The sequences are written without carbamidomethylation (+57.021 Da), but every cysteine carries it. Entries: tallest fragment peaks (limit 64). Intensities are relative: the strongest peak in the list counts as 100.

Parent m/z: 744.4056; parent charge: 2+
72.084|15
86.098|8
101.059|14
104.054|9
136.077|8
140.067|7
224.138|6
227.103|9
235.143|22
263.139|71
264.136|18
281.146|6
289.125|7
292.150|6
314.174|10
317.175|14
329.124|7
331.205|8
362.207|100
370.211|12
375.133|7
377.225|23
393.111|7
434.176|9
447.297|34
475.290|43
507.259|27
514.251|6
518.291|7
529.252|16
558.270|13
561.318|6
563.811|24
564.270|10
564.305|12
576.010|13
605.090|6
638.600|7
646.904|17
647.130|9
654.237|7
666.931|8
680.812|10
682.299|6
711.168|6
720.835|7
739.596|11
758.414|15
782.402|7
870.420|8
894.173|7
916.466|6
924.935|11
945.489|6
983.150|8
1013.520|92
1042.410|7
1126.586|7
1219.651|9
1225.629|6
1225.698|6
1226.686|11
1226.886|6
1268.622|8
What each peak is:
916.466,y10
1013.520,y11
507.259,y11++
563.811,y12++
1225.698,y13
263.139,b2
362.207,b3
475.290,b4
758.414,b7
235.143,a2
447.297,a4
227.103,PE internal
72.084,imm. V
86.098,imm. L/I
136.077,imm. Y
Peptide matches:
1. VYVIPEGLGIDGAGK	probable
Monoisotopic mass: 1486.8031 Da | Observed mass: 1486.797 Da

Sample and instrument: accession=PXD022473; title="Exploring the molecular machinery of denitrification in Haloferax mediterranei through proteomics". Sample from Haloferax mediterranei ATCC 33500. Sample details: strain: R-4 (ATCC 33500); material: membrane fraction (detergent micelles); genotype: wild type; treatment: anaerobic with 50 mM nitrate (denitrifying); time: 6 days anaerobic incubation; medium: 20% salt water with 0.5% yeast extract; extract: Triton X-100 solubilised membrane proteins; method: reversed-phase peptide LC, positive ESI QTOF, Auto MS/MS. Proteolytic enzyme: trypsin. Fragmentation was done with CID.